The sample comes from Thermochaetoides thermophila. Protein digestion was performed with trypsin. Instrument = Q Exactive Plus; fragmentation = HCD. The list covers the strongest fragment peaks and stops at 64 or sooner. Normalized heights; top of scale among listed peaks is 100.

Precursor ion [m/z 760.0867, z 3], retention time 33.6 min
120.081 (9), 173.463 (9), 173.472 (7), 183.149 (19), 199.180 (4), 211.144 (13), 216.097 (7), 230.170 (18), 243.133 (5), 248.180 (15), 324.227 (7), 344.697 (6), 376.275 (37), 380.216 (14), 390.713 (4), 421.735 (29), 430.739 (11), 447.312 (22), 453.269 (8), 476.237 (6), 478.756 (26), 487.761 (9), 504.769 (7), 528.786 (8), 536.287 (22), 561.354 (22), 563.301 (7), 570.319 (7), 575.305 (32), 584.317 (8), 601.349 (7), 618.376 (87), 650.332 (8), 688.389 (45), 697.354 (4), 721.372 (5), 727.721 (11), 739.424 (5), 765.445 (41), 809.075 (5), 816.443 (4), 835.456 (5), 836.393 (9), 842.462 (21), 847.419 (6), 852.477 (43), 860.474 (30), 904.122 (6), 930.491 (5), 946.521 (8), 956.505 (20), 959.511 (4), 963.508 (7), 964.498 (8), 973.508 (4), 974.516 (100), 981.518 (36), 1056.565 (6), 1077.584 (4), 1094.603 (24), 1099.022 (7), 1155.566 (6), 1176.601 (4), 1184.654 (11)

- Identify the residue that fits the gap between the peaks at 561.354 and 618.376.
  Difference 57.022, in line with glycine (G) (residue mass 57.021).

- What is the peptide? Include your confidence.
  (tmt)-DMVLATNPLLESFGNAK(tmt)
Certainty: high, 99%

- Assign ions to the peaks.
  376.275 → y1
447.312 → y2
561.354 → y3
618.376 → y4
765.445 → y5
852.477 → y6
981.518 → y7
1094.603 → y8
476.237 → b2
575.305 → b3
688.389 → b4
860.474 → b6
974.516 → b7
1184.654 → b9
601.349 → y4-NH3
835.456 → y6-NH3
963.508 → y7-H2O
964.498 → y7-NH3
1077.584 → y8-NH3
842.462 → b6-H2O
956.505 → b7-H2O
946.521 → a7
183.149 → PL-CO internal
211.144 → PL internal
216.097 → TN internal
243.133 → LE internal
324.227 → PLL internal
453.269 → PLLE internal
120.081 → imm(F)
230.170 → whole tag